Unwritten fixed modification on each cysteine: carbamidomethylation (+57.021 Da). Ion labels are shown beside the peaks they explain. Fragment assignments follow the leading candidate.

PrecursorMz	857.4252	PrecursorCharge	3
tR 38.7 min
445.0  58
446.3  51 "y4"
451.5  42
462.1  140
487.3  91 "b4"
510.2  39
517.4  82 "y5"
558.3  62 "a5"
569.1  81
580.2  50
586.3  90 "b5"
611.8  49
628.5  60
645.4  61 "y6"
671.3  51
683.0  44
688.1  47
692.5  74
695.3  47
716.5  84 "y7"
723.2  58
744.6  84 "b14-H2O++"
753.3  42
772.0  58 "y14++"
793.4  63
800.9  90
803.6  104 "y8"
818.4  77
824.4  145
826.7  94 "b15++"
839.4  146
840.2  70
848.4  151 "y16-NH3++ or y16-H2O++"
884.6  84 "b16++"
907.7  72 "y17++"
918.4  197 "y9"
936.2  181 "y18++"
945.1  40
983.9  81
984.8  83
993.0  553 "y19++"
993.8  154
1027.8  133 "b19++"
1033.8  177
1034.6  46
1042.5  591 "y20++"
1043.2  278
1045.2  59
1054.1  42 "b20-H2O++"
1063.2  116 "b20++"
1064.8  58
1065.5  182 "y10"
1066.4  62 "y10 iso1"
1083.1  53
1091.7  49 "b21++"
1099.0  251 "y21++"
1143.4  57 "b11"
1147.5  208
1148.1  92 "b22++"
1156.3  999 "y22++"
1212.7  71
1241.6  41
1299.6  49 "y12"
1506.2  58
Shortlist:
#1 VCNLVNGTLGDKSFFDSAQAGLEK: 99%
Modified residues: only the fixed ones; Formula: C111H176N30O38S; Theoretical neutral mass: 2569.2483 Da; Precursor error: +2.1 ppm; Matched intensity: 62%; Cleavages seen: 18 of 23; Protein: Membrane lipoprotein TpN38(B) (CLNEO_12610, A0A136WFR7); Taxon: Anaerotignum neopropionicum; Neutral mass: 2569.254 Da; Stretches of unproven order: V1-C2, T8-G10, S13-F14, E23-K24

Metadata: Organisms in this study: Acetobacterium wieringae and Anaerotignum neopropionicum DSM 3847. Proteolysis: trypsin. For these measurements the instrument was LTQ Orbitrap and fragmentation was done by CID. Fragment tolerance: 0.5 m/z.